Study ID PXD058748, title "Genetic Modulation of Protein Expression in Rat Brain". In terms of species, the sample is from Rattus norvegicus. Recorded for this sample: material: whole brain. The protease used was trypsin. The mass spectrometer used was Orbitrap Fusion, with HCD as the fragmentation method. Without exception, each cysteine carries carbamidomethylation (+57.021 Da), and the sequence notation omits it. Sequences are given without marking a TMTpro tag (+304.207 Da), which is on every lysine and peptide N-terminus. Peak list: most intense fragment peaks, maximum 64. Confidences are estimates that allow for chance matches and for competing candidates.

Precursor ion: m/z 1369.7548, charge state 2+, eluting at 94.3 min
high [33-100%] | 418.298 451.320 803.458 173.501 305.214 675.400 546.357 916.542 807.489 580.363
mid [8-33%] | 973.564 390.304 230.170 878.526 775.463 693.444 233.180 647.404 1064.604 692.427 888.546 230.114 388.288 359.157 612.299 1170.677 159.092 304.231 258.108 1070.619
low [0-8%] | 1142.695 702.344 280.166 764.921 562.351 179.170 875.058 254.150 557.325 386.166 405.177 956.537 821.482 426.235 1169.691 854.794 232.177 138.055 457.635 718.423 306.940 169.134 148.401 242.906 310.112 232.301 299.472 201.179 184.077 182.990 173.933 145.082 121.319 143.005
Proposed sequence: LQEQLGPVTQEFWANLEK (secure)
Formula: C113[13C]14H198N26[15N]4O36
Bond coverage: 14 of 17
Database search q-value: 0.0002
From protein: Apolipoprotein A-I (Apoa1, P04639)
Taxon: Rattus norvegicus
Observed mass: 2737.495 Da
Assigned peaks:
159.092 imm. W
230.114 int TQ
254.150 int GPV
258.108 int QE
305.214 intact tag
359.157 int TQE
386.166 int QEQ
390.304 a1
405.177 int QEF
418.298 b1
426.235 int PVTQ
451.320 y1
546.357 b2
562.351 y2-H2O
580.363 y2
647.404 a3
675.400 b3
693.444 y3
702.344 int PVTQEF
775.463 a4
803.458 b4
807.489 y4
878.526 y5
888.546 a5
916.542 b5
956.537 b6-NH3
973.564 b6
1064.604 y6
1070.619 b7
1169.691 b8